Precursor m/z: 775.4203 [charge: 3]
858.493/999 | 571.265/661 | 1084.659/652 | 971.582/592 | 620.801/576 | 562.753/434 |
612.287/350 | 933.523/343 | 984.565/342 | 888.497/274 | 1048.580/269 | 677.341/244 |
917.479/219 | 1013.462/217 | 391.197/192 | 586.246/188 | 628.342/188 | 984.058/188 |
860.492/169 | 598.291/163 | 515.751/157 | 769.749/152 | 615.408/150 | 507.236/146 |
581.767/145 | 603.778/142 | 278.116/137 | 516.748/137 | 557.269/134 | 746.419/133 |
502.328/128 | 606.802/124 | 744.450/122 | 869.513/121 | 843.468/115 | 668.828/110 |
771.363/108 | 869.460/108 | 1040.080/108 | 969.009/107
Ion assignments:
y4 502.328
y5 +L 615.408
y6 +E 744.450
y7 +N 858.493
y8 +I 971.582
y9 +L 1084.659
y17++ 984.058
y18++ +E 1048.580
b5 586.246
b7 +KG 771.363
b9 +QN 1013.462
b9++ 507.236
b10++ +Q 571.265
b11++ +V 620.801
b12++ +L 677.341
b10-NH3++ 562.753
b11-NH3++ 612.287
b12-NH3++ 668.828
prec-NH3+++ 769.749
y17++ isotope 984.565
Candidate peptides:
* NNEDLKGQNQVLINELELLK: near certain, 99%
Chemical formula: C100H170N28O35; Calculated monoisotopic mass: 2323.2383 Da; Precursor mass error: +0.3 ppm; Explained intensity: 67%; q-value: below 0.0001; Neutral mass: 2323.239 Da; Stretches of unproven order: D4-L5, K6-G7, Q8-N9, E17-K20

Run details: Species: Adineta vaga. Experimental condition: material: whole animal soluble protein extract. The protease used was trypsin. The instrument in this experiment was timsTOF Pro.